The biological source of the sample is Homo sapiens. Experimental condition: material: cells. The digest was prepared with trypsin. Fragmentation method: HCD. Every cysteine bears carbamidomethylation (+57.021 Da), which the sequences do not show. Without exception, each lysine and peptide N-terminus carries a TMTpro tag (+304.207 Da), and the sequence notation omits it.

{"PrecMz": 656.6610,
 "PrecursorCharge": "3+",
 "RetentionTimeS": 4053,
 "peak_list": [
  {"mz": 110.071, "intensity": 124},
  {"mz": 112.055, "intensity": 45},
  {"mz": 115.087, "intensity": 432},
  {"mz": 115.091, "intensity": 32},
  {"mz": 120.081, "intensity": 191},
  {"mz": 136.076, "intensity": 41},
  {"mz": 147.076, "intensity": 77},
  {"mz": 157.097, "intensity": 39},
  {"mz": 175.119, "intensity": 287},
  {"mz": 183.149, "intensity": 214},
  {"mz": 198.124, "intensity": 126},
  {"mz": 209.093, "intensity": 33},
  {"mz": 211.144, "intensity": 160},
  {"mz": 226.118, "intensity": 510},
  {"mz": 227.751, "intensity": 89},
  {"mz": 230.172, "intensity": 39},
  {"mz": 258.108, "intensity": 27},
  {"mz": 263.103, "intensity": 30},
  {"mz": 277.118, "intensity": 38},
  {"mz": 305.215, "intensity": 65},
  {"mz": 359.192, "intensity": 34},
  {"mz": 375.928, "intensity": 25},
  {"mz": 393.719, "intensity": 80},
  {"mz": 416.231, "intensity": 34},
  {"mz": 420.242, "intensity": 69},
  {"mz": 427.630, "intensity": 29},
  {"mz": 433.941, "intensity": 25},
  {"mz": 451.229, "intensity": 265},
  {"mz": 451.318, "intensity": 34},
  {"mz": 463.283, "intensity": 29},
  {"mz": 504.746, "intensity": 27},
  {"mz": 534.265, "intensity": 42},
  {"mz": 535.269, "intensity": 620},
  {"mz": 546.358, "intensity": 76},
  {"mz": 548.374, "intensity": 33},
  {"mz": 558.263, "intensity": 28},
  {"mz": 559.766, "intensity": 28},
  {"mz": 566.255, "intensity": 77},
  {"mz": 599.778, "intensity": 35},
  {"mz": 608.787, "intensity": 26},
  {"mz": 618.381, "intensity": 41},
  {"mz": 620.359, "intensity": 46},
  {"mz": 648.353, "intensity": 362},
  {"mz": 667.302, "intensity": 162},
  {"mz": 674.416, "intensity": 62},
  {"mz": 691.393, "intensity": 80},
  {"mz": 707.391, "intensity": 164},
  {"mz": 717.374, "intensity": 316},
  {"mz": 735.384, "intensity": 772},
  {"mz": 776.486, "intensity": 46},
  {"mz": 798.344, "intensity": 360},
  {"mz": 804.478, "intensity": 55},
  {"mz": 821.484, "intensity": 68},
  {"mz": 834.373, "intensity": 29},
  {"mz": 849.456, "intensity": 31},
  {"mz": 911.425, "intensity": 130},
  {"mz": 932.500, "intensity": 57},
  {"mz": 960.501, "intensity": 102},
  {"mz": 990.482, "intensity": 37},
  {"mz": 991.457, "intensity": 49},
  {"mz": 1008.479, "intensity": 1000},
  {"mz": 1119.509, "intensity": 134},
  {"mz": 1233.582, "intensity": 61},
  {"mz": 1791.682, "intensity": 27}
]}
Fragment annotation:
- imm. F, 120.081
- y1, 175.119
- int. PL-CO, 183.149
- int. PL, 211.144
- y3++, 226.118
- int. DF, 263.103
- int. FE, 277.118
- intact tag, 305.215
- b1, 420.242
- y3, 451.229
- y8++, 504.746
- b2, 535.269
- y9-H2O++, 559.766
- y4, 566.255
- y10-NH3++, 608.787
- a3, 620.359
- b3, 648.353
- y5, 667.302
- a4, 707.391
- b4-H2O, 717.374
- b4, 735.384
- y6, 798.344
- y7, 911.425
- a6, 932.500
- b6, 960.501
- y8-NH3, 991.457
- y8, 1008.479
- y9-NH3, 1119.509
- y10, 1233.582
Peptide candidates:
- DDLSPQPLMTDFER 0.99
Formula: C79[13C]7H135N19[15N]2O29S | Mass error: -1.0 ppm | Bonds covered: 11 of 13 | Protein: Intermembrane lipid transfer protein VPS13D (VPS13D, Q5THJ4) | Organism: Homo sapiens | Observed mass: 1966.961 Da | Residues whose order the peaks leave open: P5-Q6, F12-E13